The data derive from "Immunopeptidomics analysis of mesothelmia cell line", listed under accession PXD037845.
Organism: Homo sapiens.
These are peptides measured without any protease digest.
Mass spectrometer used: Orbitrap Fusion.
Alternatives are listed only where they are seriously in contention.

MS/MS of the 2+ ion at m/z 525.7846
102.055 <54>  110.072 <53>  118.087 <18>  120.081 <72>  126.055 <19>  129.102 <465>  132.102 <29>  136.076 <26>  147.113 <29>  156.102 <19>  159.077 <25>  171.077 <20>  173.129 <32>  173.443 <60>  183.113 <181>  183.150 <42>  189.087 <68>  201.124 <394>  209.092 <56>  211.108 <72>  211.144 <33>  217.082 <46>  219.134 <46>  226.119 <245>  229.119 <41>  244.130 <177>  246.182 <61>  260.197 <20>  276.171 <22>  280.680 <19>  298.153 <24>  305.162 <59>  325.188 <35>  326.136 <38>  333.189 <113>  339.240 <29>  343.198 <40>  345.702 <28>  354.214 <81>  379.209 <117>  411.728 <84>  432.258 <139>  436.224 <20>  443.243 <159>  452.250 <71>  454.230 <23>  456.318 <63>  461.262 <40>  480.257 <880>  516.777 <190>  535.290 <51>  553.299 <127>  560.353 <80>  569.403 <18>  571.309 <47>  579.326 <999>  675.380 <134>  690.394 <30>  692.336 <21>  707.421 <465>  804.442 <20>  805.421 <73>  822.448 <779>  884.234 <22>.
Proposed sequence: EVDKVTGRF
Confidence in the match: 99%
PTMs: none
Bond coverage: 7 of 8
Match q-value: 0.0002
Species: Homo sapiens
Residues the ladder does not order: G7-R8
What each peak is:
102.055 <54> [a1]  110.072 <53> [unknown]  118.087 <18> [unknown]  120.081 <72> [imm. F]  126.055 <19> [unknown]  129.102 <465> [unknown]  132.102 <29> [unknown]  136.076 <26> [unknown]  147.113 <29> [unknown]  156.102 <19> [unknown]  159.077 <25> [internal-TG]  171.077 <20> [unknown]  173.129 <32> [unknown]  173.443 <60> [unknown]  183.113 <181> [unknown]  183.150 <42> [unknown]  189.087 <68> [unknown]  201.124 <394> [a2]  209.092 <56> [unknown]  211.108 <72> [b2-H2O]  211.144 <33> [unknown]  217.082 <46> [unknown]  219.134 <46> [unknown]  226.119 <245> [unknown]  229.119 <41> [b2]  244.130 <177> [internal-DK]  246.182 <61> [unknown]  260.197 <20> [unknown]  276.171 <22> [unknown]  280.680 <19> [unknown]  298.153 <24> [unknown]  305.162 <59> [y2-NH3]  325.188 <35> [unknown]  326.136 <38> [b3-H2O]  333.189 <113> [unknown]  339.240 <29> [unknown]  343.198 <40> [internal-VDK]  345.702 <28> [y6-NH3++]  354.214 <81> [y6++]  379.209 <117> [y3]  411.728 <84> [y7++]  432.258 <139> [unknown]  436.224 <20> [unknown]  443.243 <159> [b8++]  452.250 <71> [unknown]  454.230 <23> [b4-H2O]  456.318 <63> [unknown]  461.262 <40> [y8++]  480.257 <880> [y4]  516.777 <190> [parent-H2O++]  535.290 <51> [unknown]  553.299 <127> [b5-H2O]  560.353 <80> [unknown]  569.403 <18> [unknown]  571.309 <47> [b5]  579.326 <999> [y5]  675.380 <134> [unknown]  690.394 <30> [y6-NH3]  692.336 <21> [unknown]  707.421 <465> [y6]  804.442 <20> [y7-H2O]  805.421 <73> [y7-NH3]  822.448 <779> [y7]  884.234 <22> [unknown].